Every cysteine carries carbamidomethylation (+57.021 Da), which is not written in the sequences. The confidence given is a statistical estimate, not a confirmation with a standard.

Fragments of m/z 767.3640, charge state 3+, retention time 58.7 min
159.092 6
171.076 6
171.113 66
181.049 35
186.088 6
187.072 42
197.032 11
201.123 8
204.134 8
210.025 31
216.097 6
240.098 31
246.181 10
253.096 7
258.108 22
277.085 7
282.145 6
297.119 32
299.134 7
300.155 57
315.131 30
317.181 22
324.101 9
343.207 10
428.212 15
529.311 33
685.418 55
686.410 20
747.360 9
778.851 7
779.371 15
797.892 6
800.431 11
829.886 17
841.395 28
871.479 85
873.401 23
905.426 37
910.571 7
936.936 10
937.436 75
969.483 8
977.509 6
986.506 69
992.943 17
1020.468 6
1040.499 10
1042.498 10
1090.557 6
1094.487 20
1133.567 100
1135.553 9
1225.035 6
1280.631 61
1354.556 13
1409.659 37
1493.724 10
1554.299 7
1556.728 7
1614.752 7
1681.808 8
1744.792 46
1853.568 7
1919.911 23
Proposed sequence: LGEQGASTM[Oxidation]EFFDADRPWVK
Reliability: 99%
Alternative assignments: -
Modifications: oxidation on M9; Elemental formula: C102H150N26O33S; Calculated monoisotopic mass: 2299.0579 Da; Precursor mass error: +5.3 ppm; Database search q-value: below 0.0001; Protein match: Vacuolar protein sorting/targeting protein 10 (SMACR_04327, A0A8S9A505); Organism: Sordaria macrospora; Order taken from the database: L1-G2, G5-A6, S7-T8, P17-W18, V19-K20
Peak labels:
y9: 1133.567
y7: 871.479
y8: 986.506
b2: 171.113
y10: 1280.631
b3: 300.155
y5: 685.418
y14: 1744.792
int. GE: 187.072
y11: 1409.659
y4: 529.311
int. GEQ-H2O: 297.119
int. EQ-H2O: 240.098
int. GEQ: 315.131
int. EQ: 258.108
b4: 428.212
y6: 800.431
y16²⁺: 936.936
y5²⁺: 343.207
y2: 246.181
y8-NH3: 969.483
y12: 1556.728
y12²⁺: 778.851
int. M[Oxidation]E: 277.085
imm W: 159.092
int. QG: 186.088
b3-H2O: 282.145
int. GAS: 216.097

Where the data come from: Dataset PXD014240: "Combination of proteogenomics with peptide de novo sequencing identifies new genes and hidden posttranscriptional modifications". Sample origin: Sordaria macrospora. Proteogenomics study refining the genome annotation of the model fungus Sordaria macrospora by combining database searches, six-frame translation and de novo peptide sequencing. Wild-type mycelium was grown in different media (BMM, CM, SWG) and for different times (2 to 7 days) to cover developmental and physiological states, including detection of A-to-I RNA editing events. Mycelium ground in liquid nitrogen, buffer extraction, ethanol precipitation, trypsin or GluC digestion; fractionated peptides on Ultimate 3000 nanoLC with Q Exactive HF, or unfractionated on Orbitrap Fusion Lumos for label-free quantification and PRM; PEAKS searches. The sample: strain: R19027 (wild type); genotype: wild type; genome: PRJNA391581; material: mycelium; time: 7 days; medium: BMM liquid medium; method: trypsin digestion, pH 8. Cleavage enzyme: trypsin.